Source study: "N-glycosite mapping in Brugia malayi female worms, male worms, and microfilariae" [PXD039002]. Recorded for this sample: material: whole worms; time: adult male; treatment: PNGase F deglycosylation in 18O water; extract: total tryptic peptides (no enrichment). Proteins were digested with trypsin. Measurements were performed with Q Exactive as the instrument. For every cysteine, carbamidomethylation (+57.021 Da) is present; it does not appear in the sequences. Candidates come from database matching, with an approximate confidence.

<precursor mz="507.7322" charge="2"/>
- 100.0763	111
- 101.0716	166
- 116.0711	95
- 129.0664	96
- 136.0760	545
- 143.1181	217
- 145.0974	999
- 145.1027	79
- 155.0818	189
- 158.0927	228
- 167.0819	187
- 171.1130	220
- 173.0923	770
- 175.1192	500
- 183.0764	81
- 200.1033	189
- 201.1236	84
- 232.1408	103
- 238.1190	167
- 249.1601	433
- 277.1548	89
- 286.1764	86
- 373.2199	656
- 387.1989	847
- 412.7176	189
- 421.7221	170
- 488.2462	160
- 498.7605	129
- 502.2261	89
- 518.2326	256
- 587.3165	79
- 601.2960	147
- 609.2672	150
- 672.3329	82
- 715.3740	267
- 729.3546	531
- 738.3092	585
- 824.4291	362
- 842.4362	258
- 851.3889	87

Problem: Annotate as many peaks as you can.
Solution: 175.1192 = y1+, 609.2672 = y5+, 738.3092 = y6+, 851.3889 = y7+, 277.1548 = b2+, 158.0927 = y1-NH3+, 249.1601 = a2+, 136.0760 = immonium Y

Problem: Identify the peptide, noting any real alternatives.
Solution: YIEMSESR, very high

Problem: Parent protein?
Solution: Ribokinase (Bm18203, A0A5S6PFE9), residues 82 to 89.

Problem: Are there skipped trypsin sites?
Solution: It has none.